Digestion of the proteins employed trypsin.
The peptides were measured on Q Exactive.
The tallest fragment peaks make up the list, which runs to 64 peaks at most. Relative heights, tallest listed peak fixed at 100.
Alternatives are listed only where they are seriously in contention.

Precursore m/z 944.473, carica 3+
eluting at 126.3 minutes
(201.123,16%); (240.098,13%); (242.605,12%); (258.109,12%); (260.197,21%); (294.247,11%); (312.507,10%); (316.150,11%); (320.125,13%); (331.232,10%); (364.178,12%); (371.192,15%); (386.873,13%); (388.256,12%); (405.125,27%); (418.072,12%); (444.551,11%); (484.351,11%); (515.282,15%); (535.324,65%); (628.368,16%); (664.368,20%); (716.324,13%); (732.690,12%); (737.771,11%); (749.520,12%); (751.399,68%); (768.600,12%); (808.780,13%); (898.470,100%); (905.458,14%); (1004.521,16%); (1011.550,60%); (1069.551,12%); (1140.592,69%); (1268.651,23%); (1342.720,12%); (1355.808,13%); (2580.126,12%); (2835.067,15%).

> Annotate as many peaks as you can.
b2 201.123, int QE-H2O 240.098, int QE 258.109, y2 260.197, int SDI 316.150, int DFG 320.125, y3 331.232, int IQE 371.192, y4 388.256, int SDSD 405.125, b5 515.282, y5 535.324, b6 628.368, y6 664.368, y7 751.399, y8 898.470, y9 1011.550, y10 1140.592, y11 1268.651

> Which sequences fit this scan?
LSISNLDFGVSDSDIQELFSEFGALK
P(correct): 99%
Runners-up: none

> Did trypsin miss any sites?
Count: 0.